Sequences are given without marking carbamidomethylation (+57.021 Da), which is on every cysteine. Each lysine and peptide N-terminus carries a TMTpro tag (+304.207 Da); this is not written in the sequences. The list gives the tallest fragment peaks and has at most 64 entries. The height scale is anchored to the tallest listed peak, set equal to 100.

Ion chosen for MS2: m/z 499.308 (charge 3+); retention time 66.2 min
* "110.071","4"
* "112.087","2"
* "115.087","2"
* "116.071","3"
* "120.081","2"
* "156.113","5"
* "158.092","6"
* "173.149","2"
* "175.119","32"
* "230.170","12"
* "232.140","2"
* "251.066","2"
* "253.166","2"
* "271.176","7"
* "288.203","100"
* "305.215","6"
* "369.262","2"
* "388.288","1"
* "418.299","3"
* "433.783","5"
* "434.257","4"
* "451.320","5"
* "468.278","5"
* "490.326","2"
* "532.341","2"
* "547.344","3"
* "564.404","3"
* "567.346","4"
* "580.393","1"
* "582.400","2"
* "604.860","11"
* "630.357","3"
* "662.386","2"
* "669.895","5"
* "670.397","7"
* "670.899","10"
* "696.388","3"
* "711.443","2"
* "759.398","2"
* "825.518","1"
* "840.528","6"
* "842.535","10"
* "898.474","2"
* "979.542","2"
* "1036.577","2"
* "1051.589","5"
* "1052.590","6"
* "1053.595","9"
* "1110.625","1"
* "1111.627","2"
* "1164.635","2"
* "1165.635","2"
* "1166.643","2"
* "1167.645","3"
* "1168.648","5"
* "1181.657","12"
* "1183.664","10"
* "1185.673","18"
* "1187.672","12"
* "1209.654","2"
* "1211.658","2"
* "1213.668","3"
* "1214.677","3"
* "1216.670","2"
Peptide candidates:
1) KELNDIR [98%]
Observed mass: 1494.902 Da | Stretches of unproven order: none
Ion assignments:
* "110.071","4" <unknown>
* "112.087","2" <imm(R-NH3)>
* "115.087","2" <unknown>
* "116.071","3" <unknown>
* "120.081","2" <unknown>
* "156.113","5" <unknown>
* "158.092","6" <y1-NH3>
* "173.149","2" <unknown>
* "175.119","32" <y1>
* "230.170","12" <unknown>
* "232.140","2" <unknown>
* "251.066","2" <unknown>
* "253.166","2" <unknown>
* "271.176","7" <y2-NH3>
* "288.203","100" <y2>
* "305.215","6" <cleaved tag>
* "369.262","2" <b1 2+>
* "388.288","1" <unknown>
* "418.299","3" <unknown>
* "433.783","5" <b2 2+>
* "434.257","4" <unknown>
* "451.320","5" <unknown>
* "468.278","5" <unknown>
* "490.326","2" <b3 2+>
* "532.341","2" <unknown>
* "547.344","3" <b4 2+>
* "564.404","3" <unknown>
* "567.346","4" <unknown>
* "580.393","1" <unknown>
* "582.400","2" <unknown>
* "604.860","11" <b5 2+>
* "630.357","3" <y5>
* "662.386","2" <unknown>
* "669.895","5" <unknown>
* "670.397","7" <unknown>
* "670.899","10" <unknown>
* "696.388","3" <unknown>
* "711.443","2" <unknown>
* "759.398","2" <y6>
* "825.518","1" <unknown>
* "840.528","6" <unknown>
* "842.535","10" <unknown>
* "898.474","2" <unknown>
* "979.542","2" <unknown>
* "1036.577","2" <unknown>
* "1051.589","5" <unknown>
* "1052.590","6" <unknown>
* "1053.595","9" <unknown>
* "1110.625","1" <unknown>
* "1111.627","2" <unknown>
* "1164.635","2" <unknown>
* "1165.635","2" <unknown>
* "1166.643","2" <unknown>
* "1167.645","3" <unknown>
* "1168.648","5" <unknown>
* "1181.657","12" <unknown>
* "1183.664","10" <unknown>
* "1185.673","18" <unknown>
* "1187.672","12" <unknown>
* "1209.654","2" <unknown>
* "1211.658","2" <unknown>
* "1213.668","3" <unknown>
* "1214.677","3" <unknown>
* "1216.670","2" <unknown>

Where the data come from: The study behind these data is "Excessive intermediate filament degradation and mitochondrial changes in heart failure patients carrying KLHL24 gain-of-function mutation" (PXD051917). In terms of species, the sample is from Homo sapiens. Protein digestion was performed with trypsin. Spectra were recorded on Orbitrap Exploris 480 using HCD fragmentation.